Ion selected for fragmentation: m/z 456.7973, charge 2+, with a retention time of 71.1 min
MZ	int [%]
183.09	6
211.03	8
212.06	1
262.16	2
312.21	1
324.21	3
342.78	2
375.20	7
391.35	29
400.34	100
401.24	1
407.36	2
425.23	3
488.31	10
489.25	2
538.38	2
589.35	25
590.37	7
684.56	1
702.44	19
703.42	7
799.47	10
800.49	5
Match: IPLTILSR [99%]
Modifications: none
Error: -0.4 ppm
Intensity explained: 98%
Backbone bonds with an ion: 6 of 7
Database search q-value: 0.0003
Protein match: DNA polymerase III subunit gamma/tau (dnaX, Q601S8)
Neutral mass: 911.580 Da
Order taken from the database: S7-R8
Fragment matches:
262.16,y2
375.20,y3
488.31,y4
589.35,y5
702.44,y6
799.47,y7
400.34,y7²⁺
211.03,b2
324.21,b3
425.23,b4
538.38,b5
342.78,y6-H2O²⁺
391.35,y7-H2O²⁺
183.09,a2
489.25,y4 isotope
590.37,y5 isotope
703.42,y6 isotope
800.49,y7 isotope

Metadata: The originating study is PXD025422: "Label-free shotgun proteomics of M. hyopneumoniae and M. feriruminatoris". Species in the dataset: Mesomycoplasma hyopneumoniae 232 and Mycoplasma feriruminatoris. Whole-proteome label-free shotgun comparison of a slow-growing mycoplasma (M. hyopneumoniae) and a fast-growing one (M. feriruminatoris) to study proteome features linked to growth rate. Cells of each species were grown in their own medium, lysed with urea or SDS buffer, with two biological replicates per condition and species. Recorded for this sample: strain: 232; material: cells; medium: Hayflick medium without glucose with 0.5% sodium pyruvate; time: 48 h growth. Proteins were proteolysed with trypsin. Note that the data were acquired on LTQ Orbitrap Velos with CID fragmentation. Expect fragment mass errors of up to 0.5 m/z.